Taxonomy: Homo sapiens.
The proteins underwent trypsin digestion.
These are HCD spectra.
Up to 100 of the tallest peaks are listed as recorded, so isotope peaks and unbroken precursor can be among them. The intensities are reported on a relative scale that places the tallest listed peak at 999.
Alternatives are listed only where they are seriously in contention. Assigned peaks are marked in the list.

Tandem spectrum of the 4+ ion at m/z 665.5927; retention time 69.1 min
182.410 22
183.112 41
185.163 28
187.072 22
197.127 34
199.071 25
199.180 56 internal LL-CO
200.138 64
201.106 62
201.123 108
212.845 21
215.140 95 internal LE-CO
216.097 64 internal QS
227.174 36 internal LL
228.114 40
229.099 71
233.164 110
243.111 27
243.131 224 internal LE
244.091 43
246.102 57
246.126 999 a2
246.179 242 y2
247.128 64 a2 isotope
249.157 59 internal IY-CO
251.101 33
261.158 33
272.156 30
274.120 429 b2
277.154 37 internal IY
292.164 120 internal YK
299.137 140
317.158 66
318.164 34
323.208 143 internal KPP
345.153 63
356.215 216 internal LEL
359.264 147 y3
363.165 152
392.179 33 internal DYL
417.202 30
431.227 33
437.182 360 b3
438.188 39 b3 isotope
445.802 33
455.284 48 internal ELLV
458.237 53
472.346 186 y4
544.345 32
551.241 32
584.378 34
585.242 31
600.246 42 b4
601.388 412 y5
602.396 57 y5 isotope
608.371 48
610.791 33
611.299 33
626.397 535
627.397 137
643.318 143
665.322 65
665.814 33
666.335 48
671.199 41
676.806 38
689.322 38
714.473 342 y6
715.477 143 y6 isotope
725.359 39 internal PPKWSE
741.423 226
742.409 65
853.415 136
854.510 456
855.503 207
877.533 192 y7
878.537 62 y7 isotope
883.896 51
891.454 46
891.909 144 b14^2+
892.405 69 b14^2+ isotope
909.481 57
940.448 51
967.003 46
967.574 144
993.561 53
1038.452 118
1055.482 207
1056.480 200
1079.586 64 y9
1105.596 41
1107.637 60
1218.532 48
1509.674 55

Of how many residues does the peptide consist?
Residue count: 21.

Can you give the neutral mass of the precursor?
2658.342 Da [(m/z − 1.00728) × 4].

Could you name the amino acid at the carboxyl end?
Lysine, K.

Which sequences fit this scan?
* C[+57.0215]IYYKPPKWSEQSDYLELLVK (99%)